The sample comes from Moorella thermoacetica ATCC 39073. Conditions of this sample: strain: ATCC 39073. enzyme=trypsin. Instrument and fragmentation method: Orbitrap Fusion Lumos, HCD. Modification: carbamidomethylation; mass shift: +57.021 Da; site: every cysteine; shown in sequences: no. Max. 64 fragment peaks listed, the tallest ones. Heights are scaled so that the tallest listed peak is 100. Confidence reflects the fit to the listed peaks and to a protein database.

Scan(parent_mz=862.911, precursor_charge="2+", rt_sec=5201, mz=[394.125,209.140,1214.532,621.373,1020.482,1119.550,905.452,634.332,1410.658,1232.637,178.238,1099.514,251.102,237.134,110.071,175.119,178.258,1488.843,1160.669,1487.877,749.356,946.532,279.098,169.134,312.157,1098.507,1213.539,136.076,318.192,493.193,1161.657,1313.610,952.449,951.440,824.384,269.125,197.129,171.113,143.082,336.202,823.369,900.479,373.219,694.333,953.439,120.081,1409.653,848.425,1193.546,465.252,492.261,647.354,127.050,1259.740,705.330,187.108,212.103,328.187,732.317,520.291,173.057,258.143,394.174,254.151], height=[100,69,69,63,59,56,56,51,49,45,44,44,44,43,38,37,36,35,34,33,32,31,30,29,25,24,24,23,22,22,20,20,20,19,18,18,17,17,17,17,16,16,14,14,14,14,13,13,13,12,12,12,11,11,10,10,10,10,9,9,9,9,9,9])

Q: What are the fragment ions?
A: 120.08 [imm F]; 136.08 [imm Y]; 175.12 [y1]; 251.10 [a2]; 279.10 [b2]; 328.19 [internal DVI]; 373.22 [y3]; 394.13 [b3]; 493.19 [b4]; 520.29 [y4]; 634.33 [y5]; 732.32 [y6-NH3]; 749.36 [y6]; 848.43 [y7]; 905.45 [y8]; 1020.48 [y9]; 1119.55 [y10]; 1232.64 [y11]

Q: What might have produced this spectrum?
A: DYDVIVDGVDNFPTR
How sure: high
Apparently also in the isolation window: AAGNPVDFQEMASVMR [z=2] - 143.08 [b2]; 492.26 [y4]; 951.44 [y8]; 1098.51 [y9]; 1213.54 [y10]; 1409.65 [y12]